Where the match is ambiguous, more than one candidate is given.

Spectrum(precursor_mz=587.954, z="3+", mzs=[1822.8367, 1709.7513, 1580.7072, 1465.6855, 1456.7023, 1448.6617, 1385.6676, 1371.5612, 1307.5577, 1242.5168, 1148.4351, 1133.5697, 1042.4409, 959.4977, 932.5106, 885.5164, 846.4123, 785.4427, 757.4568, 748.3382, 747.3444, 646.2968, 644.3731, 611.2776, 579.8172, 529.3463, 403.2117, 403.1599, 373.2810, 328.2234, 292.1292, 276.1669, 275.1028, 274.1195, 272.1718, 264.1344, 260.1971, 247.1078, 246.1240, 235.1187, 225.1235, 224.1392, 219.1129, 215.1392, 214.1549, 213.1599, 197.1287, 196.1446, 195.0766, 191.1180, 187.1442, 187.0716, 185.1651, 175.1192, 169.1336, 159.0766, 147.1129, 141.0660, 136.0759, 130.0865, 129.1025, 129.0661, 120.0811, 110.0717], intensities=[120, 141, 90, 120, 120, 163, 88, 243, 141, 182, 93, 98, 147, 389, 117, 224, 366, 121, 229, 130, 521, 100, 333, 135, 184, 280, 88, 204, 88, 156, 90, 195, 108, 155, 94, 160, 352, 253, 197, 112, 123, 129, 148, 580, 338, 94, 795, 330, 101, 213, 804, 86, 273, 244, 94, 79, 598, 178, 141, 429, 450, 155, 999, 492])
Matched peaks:
120.0811: Imm-F
187.1442: y3^2
147.1129: y1
110.0717: Imm-H
129.1025: y1-H2O
130.0865: y1-NH3
260.1971: y2
214.1549: a2
1371.5612: b12-H2O
1242.5168: b11-H2O
1042.4409: b9-H2O
611.2776: b6-H2O
748.3382: b7-H2O
224.1392: b2-H2O
225.1235: b2-NH3
785.4427: y7-CH4SO
1456.7023: y13-CH4SO
932.5106: y8-CH4SO
1133.5697: y9
1385.6676: y12-CH4SO
373.2810: y3
Candidate: QLADSNHFM(+15.99)AEEILK, 90%
Modified residues: oxidation on M9
Chemical formula: C76H120N20O26S
Calculated monoisotopic mass: 1760.8403 Da
Intensity explained: 41%
Cleavages seen: 4 of 14
Neutral mass: 1760.840 Da
Order not fixed by the main ion series: Q1-N6, H7-E12

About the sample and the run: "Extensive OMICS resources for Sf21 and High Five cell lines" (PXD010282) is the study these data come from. The study's record names Spodoptera frugiperda and Trichoplusia ni. Sample details: strain: Sf21; material: cells; extract: tryptic peptides, high pH reversed-phase prefractionated; method: MaxQuant Andromeda peak list, HCD FTMS. Proteolytic enzyme: trypsin. Fragment peaks have been charge-reduced to 1+ wherever their charge could be determined.